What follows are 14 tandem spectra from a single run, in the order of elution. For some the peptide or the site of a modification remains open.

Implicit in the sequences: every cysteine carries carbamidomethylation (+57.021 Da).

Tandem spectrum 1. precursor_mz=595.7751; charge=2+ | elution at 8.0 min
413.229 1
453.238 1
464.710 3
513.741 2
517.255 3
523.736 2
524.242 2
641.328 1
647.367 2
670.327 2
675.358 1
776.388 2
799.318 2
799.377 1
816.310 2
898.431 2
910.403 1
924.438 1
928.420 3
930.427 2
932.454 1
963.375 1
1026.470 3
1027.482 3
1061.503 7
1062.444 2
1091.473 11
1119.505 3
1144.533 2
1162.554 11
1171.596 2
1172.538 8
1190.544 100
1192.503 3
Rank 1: not identified

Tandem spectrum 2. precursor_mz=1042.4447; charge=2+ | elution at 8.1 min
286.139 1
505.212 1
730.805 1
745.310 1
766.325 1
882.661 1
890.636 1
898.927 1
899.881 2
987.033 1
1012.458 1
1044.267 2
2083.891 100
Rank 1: unknown

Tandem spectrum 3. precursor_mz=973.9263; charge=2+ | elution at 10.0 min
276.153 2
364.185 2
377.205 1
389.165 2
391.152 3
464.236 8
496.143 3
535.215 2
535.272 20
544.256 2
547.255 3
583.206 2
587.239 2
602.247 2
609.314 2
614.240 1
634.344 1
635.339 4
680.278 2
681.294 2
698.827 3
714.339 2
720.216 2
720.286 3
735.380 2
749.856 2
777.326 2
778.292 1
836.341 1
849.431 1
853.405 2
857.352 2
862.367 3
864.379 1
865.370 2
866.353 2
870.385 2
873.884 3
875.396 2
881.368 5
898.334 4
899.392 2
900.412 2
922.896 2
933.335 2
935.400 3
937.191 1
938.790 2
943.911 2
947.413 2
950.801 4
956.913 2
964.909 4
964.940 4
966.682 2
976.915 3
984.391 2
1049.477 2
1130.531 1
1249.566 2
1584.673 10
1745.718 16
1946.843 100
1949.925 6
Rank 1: unknown

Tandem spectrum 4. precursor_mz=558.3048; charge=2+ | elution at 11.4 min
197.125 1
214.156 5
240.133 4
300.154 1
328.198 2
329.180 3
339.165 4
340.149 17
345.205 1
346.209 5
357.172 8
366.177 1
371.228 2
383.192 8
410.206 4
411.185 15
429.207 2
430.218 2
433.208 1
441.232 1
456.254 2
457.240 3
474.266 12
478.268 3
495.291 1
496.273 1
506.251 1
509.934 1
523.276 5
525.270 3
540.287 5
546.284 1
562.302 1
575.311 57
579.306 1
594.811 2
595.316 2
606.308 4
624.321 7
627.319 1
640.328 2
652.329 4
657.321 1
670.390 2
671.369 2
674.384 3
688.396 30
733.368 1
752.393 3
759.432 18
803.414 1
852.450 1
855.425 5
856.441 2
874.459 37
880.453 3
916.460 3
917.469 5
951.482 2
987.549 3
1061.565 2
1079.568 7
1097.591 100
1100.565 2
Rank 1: QINALTEQAK (confidence 0.85); else none of these (confidence 0.15)
PTMs: none
Source protein: Uncharacterized protein (CXU22_11025, A0A2N8HBA8)
Residues: 51-60
Organism: Akkermansia muciniphila
Order not fixed by the main ion series: N3-E7, Q8-K10
Annotated peaks: 214.156 = a2; 328.198 = a3; 329.180 = y3-NH3; 339.165 = b3-NH3; 346.209 = y3; 410.206 = b4-NH3; 457.240 = y4-H2O; 671.369 = y6-H2O; 752.393 = b7-H2O; 856.441 = y8-H2O; 874.459 = y8; 880.453 = b8-H2O; 951.482 = b9-H2O; 987.549 = y9

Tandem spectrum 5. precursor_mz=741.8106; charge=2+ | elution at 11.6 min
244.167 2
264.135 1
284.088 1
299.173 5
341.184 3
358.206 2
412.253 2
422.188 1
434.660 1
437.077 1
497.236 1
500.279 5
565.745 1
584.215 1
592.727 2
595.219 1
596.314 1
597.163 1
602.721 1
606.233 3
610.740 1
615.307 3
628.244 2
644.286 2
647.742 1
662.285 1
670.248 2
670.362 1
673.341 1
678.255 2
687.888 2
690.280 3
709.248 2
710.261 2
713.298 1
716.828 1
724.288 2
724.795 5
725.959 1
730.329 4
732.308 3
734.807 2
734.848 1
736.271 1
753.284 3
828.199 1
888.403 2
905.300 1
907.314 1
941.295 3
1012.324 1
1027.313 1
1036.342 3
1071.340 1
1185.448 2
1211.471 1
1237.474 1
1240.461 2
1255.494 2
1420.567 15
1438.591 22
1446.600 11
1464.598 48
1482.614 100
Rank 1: none found

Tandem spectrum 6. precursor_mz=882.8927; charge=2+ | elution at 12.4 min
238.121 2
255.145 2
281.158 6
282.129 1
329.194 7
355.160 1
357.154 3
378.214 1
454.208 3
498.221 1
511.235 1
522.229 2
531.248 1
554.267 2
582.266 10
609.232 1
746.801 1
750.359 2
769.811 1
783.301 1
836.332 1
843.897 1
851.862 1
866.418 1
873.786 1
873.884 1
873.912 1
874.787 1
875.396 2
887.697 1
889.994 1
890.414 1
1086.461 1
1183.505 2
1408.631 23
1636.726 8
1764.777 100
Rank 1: unassigned

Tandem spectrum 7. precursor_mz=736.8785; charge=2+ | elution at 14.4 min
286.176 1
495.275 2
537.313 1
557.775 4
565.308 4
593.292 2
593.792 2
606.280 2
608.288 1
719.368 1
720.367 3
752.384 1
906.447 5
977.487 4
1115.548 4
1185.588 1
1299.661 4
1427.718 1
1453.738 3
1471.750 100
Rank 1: no confident match

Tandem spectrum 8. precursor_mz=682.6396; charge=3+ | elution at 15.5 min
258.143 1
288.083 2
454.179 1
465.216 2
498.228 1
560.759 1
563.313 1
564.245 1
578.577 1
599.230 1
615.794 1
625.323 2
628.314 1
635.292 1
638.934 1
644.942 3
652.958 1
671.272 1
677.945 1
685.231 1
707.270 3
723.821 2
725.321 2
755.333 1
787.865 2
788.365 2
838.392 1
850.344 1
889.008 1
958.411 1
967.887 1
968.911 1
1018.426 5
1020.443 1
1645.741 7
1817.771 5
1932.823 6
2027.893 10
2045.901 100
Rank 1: unassigned

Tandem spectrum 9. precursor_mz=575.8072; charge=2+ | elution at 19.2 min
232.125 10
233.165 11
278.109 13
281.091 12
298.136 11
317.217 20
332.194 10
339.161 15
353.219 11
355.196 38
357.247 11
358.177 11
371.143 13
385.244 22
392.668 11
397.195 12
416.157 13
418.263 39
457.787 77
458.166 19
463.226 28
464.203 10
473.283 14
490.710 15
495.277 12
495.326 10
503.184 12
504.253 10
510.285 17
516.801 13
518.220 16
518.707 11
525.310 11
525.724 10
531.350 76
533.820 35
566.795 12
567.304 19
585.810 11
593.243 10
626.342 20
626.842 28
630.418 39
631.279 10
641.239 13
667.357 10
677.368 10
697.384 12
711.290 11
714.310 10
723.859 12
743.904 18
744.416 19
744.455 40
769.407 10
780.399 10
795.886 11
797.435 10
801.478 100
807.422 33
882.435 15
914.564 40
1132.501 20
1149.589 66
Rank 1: unidentified

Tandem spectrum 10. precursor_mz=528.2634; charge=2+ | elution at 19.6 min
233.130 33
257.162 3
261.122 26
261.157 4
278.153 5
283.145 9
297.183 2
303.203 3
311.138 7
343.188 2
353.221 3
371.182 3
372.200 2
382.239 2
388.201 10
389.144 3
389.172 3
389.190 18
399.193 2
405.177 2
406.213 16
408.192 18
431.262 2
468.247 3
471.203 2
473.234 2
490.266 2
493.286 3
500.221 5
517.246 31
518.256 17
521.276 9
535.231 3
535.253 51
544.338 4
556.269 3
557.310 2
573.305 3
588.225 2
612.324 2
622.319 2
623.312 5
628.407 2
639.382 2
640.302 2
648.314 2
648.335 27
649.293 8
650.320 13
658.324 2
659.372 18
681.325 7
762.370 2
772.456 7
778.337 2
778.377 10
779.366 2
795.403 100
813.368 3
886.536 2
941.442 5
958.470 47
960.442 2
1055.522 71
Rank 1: no confident match

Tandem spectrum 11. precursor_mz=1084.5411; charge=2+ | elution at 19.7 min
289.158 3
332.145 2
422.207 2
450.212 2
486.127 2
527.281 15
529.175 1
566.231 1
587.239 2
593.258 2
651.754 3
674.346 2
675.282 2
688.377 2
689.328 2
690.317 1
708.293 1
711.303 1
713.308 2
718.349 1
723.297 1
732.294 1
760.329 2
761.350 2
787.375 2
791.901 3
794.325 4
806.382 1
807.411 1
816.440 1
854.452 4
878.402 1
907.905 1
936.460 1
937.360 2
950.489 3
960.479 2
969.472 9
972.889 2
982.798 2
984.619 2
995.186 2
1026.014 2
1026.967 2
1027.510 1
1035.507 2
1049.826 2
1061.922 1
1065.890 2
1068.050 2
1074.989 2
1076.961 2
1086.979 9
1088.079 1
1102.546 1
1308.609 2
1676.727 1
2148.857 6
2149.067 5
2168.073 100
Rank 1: unidentified

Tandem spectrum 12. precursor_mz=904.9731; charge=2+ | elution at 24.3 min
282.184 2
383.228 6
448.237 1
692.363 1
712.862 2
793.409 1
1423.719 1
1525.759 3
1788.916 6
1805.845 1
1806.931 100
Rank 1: no reliable match
A peptide near this m/z would explain some peaks: PIATPEQYITMLETAK/2 at m/z 903.47, with 282.184 = b3; 383.228 = b4; 448.237 = y4; 692.363 = y6; 793.409 = y7; 1423.719 = y12

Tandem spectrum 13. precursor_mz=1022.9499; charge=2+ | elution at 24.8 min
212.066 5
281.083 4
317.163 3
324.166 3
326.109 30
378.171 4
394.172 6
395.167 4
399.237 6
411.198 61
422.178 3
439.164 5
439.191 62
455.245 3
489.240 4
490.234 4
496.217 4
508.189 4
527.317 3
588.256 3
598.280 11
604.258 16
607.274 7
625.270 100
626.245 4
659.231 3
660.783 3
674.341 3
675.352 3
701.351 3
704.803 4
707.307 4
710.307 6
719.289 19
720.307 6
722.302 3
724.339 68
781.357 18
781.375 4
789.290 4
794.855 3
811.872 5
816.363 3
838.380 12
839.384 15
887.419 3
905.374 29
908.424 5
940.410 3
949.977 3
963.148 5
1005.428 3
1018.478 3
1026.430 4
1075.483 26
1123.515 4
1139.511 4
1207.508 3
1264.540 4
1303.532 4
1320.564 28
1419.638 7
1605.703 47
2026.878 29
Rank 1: unassigned

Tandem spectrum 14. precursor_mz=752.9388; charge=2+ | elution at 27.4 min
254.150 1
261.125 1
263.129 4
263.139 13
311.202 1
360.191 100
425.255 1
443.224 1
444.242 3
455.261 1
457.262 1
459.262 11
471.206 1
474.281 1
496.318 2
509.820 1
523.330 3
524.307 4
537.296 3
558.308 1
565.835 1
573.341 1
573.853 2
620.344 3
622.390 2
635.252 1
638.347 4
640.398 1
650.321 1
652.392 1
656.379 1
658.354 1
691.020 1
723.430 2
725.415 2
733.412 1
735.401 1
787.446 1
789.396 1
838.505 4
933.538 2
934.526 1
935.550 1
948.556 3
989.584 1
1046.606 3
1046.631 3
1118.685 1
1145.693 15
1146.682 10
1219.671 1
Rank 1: no peptide assigned

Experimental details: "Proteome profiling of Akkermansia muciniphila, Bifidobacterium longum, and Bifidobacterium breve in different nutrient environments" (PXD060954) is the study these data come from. Derived from Akkermansia muciniphila ATCC BAA-835. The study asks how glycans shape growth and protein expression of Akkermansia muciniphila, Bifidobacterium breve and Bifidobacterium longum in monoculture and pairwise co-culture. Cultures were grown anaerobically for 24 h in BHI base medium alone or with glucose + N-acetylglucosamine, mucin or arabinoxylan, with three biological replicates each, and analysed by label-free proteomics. Experimental condition: strain: ATCC BAA-835; treatment: monoculture; medium: BHI base medium; material: cell pellet; time: 24 h. Proteolysis was carried out with trypsin. The instrument in this experiment was timsTOF Pro.